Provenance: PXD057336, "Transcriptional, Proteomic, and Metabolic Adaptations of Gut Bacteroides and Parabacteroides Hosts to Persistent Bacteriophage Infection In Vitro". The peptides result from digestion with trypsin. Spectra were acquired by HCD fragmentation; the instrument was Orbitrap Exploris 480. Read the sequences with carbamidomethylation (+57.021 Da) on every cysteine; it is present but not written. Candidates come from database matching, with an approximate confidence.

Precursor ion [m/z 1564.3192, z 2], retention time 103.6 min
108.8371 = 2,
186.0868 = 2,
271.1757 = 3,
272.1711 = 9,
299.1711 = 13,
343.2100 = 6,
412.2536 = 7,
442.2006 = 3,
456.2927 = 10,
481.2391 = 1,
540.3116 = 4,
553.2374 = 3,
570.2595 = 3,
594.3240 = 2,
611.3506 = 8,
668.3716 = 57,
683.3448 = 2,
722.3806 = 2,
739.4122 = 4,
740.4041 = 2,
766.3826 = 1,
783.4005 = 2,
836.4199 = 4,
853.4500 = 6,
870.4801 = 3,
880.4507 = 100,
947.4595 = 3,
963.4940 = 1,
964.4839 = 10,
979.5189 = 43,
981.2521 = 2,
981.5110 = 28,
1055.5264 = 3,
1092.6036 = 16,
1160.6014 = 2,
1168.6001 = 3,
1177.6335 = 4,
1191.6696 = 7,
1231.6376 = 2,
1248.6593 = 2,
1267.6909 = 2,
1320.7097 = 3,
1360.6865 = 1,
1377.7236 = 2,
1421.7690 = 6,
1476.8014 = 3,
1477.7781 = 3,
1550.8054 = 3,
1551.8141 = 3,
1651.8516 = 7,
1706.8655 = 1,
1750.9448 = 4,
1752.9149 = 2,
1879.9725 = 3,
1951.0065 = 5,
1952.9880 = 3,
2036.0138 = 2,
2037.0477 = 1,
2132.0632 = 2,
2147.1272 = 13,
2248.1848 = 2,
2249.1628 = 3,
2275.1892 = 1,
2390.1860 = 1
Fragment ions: 272.1711: y2, 343.2100: y3, 456.2927: y4, 668.3716: y6, 783.4005: y7, 880.4507: y8, 979.5189: y9, 1092.6036: y10, 1191.6696: y11, 1320.7097: y12, 1421.7690: y13, 1550.8054: y14, 1651.8516: y15, 1750.9448: y16, 1879.9725: y17, 1951.0065: y18, 2147.1272: y20, 2275.1892: y21, 186.0868: b2, 299.1711: b3, 412.2536: b4, 540.3116: b5, 611.3506: b6, 739.4122: b7, 853.4500: b8, 981.5110: b9, 1177.6335: b11, 1248.6593: b12, 1377.7236: b13, 1706.8655: b16, 2036.0138: b19, 2248.1848: b21, 766.3826: y7-NH3, 594.3240: b6-NH3, 722.3806: b7-NH3, 836.4199: b8-NH3, 963.4940: b9-H2O, 964.4839: b9-NH3, 1160.6014: b11-NH3, 1231.6376: b12-NH3, 1360.6865: b13-NH3, 2132.0632: b20-NH3, 271.1757: a3, 442.2006: internal QAQN, 1551.8141: y14 iso1
Possible identities: {"NALIQAQNQPVAEVTETEVIVPDPDIAPR": "firm, 99%"}
Theoretical neutral mass: 3126.6197 Da
Matched intensity: 90%
Order taken from the database: N1-A2, P10-V11, P24-D25, P28-R29